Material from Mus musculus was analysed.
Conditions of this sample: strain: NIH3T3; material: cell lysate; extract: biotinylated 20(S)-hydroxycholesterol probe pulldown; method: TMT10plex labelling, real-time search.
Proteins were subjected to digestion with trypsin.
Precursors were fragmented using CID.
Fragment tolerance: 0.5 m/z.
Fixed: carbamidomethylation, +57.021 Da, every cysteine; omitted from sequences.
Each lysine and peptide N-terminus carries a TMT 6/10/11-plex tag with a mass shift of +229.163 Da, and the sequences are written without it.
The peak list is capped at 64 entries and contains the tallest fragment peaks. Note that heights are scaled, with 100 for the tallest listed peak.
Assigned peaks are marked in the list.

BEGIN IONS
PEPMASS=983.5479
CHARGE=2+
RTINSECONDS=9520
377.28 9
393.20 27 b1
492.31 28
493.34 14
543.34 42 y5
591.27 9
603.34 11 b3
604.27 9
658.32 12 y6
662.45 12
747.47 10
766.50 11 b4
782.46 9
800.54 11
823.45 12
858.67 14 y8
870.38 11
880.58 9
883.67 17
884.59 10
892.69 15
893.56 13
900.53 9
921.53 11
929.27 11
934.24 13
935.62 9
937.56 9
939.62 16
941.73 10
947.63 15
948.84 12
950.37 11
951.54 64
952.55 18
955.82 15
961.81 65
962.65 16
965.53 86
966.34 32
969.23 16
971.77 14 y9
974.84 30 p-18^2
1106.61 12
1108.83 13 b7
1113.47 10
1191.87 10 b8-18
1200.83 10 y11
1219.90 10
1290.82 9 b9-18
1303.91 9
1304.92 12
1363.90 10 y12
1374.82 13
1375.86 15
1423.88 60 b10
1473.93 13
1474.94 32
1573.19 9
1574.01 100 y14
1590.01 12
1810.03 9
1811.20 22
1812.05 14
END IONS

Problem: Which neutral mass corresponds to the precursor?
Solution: Result 1965.081 Da; calc: (m/z − 1.00728) × 2.

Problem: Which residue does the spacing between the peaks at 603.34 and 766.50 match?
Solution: The spacing of 163.16 matches tyrosine (Y), whose residue mass is 163.06.

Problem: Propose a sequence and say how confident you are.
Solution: YPLYTQITVDIGTPR
Est. probability: 0.99

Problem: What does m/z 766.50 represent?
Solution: The annotation at m/z 766.50 is b4, which stands for the first 4 residues (YPLY), charge 1+.

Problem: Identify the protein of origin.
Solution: Beta-1,4-galactosyltransferase 1 (B4galt1, P15535), residues 385 to 399.

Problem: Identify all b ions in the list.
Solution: b1, b3, b4, b7 and b10.

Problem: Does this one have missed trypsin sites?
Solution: Missed sites: 0.